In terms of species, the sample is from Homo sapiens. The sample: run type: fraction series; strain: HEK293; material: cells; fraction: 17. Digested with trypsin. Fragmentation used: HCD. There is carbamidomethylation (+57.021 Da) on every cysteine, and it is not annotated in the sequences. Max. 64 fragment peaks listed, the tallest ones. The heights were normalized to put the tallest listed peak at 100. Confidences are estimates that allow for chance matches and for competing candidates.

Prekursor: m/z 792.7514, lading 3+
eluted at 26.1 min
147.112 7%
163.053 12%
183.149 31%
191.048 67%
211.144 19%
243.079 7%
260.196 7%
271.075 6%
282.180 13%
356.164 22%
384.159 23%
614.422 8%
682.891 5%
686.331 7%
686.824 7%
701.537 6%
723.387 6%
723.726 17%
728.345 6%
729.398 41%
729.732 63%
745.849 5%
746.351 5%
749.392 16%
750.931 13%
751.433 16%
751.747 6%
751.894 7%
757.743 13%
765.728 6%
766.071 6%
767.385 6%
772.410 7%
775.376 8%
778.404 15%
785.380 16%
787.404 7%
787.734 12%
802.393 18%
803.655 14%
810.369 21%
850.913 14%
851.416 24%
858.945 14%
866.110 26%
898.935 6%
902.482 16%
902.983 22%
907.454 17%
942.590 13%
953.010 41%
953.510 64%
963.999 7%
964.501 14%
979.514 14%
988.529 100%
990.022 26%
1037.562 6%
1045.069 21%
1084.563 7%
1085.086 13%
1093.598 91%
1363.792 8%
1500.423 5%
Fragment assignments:
988.529 → y18++
1093.598 → y20++
191.048 → b1+
953.510 → y17++ M+1
729.732 → y20+++ M+1
953.010 → y17++
729.398 → y20+++
902.983 → y16++ M+1
1045.069 → y19++
902.482 → y16++
751.433 → y13++ M+1
750.931 → y13++
282.180 → int PLA
1085.086 → y20-NH3++
942.590 → y8+
163.053 → a1+
614.422 → y5+
1363.792 → y12+
147.112 → y1+
260.196 → y2+
Assignment: (carb)-M(ox)PLATSTDHGHNLQTVQLLIK
Estimated confidence: 0.99
Modifications: carbamylation on the N-terminus and oxidation on M1
Theoretical neutral mass: 2375.2267 Da
Precursor error: +2.4 ppm
Explained intensity: 55%
Bond coverage: 11 of 20
Protein: Spectrin beta chain, non-erythrocytic 1 (SPTBN1, Q01082)
Organism: Homo sapiens
Measured neutral mass: 2375.232 Da
Stretches of unproven order: S6-D8, G10-L13, Q14-V16, Q17-L19